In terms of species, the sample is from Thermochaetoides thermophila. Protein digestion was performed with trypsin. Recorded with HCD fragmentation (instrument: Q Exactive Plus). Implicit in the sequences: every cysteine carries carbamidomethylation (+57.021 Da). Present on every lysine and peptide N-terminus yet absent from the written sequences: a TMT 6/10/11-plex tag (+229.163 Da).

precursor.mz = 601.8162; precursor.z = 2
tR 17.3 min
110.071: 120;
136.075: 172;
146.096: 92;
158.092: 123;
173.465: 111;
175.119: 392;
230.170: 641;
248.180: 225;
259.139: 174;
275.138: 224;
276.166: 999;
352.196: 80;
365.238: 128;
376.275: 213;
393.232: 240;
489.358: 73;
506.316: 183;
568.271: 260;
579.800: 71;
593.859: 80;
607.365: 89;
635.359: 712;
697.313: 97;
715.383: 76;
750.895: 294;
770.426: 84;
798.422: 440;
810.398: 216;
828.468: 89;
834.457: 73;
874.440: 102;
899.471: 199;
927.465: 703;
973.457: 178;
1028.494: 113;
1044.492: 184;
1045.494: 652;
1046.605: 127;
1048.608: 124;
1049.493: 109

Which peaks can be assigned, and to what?
175.119: y1+ +R
276.166: y2+ +T
568.271: y4+ +YE
697.313: y5+ +E
810.398: y6+ +L
393.232: b1+ +Y
506.316: b2+ +L
635.359: b3+ +E
798.422: b4+ +Y
927.465: b5+ +E
158.092: y1-NH3+
259.139: y2-NH3+
365.238: a1+
607.365: a3+
770.426: a4+
899.471: a5+
136.075: immonium Y
230.170: intact tag

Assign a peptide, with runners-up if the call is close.
YLEYETR - secure

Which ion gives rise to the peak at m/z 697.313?
Peak m/z 697.313 -> y5+: the last 5 residues (EYETR), charge 1+.

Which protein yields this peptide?
Pre-mRNA-processing factor 39 (CTHT_0054140, G0SBM8, Chaetomium thermophilum), residues 152 to 158.

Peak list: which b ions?
b1, b2, b3, b4 and b5.